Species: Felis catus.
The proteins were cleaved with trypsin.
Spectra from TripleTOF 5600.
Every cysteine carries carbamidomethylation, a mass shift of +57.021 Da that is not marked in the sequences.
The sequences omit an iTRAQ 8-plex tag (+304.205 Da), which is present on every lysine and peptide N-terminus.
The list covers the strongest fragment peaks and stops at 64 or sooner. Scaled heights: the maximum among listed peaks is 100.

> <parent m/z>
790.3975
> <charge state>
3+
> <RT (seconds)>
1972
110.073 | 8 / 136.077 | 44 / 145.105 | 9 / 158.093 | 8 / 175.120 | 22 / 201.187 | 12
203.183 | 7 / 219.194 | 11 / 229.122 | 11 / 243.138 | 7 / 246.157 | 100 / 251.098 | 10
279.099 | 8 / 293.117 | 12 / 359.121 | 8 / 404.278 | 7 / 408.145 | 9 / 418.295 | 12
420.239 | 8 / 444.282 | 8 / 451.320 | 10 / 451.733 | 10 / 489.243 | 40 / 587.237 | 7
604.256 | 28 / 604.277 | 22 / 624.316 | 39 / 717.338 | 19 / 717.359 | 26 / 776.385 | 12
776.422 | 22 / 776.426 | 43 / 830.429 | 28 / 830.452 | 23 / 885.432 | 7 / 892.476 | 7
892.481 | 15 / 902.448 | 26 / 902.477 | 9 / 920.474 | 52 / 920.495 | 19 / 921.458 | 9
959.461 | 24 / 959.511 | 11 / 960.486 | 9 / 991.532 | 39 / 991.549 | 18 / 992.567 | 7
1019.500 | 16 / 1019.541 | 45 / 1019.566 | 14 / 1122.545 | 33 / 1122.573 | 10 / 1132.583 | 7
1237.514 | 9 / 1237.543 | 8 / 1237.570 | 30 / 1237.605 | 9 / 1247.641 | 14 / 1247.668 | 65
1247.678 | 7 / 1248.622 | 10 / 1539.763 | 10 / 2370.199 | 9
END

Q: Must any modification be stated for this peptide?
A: Modifications to report: none.

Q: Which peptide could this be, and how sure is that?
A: RAEDGSVIDYELIDQDAR
Confidence in the match: high

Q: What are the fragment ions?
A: {"136.077": "imm Y", "158.093": "y1-NH3", "175.120": "y1", "246.157": "y2", "279.099": "int. DY", "293.117": "int. YE", "359.121": "int. DQD", "451.733": "b6-H2O++", "489.243": "y4", "587.237": "y5-NH3", "604.277": "y5", "717.359": "y6", "776.422": "b4", "830.429": "y7", "892.481": "a6", "902.477": "b6-H2O", "920.474": "b6", "991.549": "a7", "1019.541": "b7", "1122.545": "y9", "1237.570": "y10", "1247.641": "b9", "1539.763": "b11"}

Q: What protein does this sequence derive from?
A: Annexin (ANXA2, A0ABI8A2I2), residues 207 to 224.

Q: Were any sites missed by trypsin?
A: Uncut after R1; total 1.

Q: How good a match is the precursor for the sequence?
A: The calculated m/z equals 790.4011; accordingly, the error equals -4.5 ppm.